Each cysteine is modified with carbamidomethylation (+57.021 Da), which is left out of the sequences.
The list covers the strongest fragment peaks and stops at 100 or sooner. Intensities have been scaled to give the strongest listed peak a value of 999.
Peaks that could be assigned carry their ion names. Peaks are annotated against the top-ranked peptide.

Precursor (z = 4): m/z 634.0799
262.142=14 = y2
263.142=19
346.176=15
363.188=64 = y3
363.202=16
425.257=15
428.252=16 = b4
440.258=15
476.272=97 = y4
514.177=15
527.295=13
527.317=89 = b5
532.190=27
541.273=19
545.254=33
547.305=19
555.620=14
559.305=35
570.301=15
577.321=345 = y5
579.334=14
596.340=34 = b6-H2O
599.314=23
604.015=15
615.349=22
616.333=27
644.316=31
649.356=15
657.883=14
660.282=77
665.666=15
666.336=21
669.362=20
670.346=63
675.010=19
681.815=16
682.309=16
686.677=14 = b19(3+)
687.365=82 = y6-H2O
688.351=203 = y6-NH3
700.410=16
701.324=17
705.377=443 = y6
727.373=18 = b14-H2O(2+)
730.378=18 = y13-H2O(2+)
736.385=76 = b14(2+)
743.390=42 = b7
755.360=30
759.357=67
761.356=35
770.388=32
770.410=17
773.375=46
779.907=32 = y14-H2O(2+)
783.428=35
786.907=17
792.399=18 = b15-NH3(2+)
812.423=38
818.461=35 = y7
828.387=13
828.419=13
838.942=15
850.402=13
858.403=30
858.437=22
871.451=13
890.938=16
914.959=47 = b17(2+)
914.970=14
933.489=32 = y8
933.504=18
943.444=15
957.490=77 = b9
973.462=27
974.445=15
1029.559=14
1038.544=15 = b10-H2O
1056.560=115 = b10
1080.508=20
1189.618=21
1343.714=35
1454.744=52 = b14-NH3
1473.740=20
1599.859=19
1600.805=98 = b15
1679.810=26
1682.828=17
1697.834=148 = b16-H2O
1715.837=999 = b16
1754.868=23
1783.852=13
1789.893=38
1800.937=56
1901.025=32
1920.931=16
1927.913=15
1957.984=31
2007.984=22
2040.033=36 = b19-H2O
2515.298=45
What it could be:
1) KLEGVSEDVVKGTEEDIQTLTDK: 99%
Modifications: none
Formula: C107H181N27O43
Monoisotopic mass: 2532.2807 Da
Share of listed intensity explained: 65%
Cleavages seen: 13 of 22
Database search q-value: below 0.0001
Protein: Ribosome-recycling factor (frr, A0A3M7TGY0)
Protein's organism: Chryseobacterium nematophagum
Observed mass: 2532.290 Da
Stretches of unproven order: K1-G4, S6-E7, D8-V9, K11-E14, D22-K23

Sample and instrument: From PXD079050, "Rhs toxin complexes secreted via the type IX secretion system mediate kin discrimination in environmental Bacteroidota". Material from Chryseobacterium nematophagum was analysed. The sample: material: culture supernatant (secreted proteins); time: overnight culture; extract: TCA precipitation. The sample was digested using trypsin. Spectra from timsTOF HT.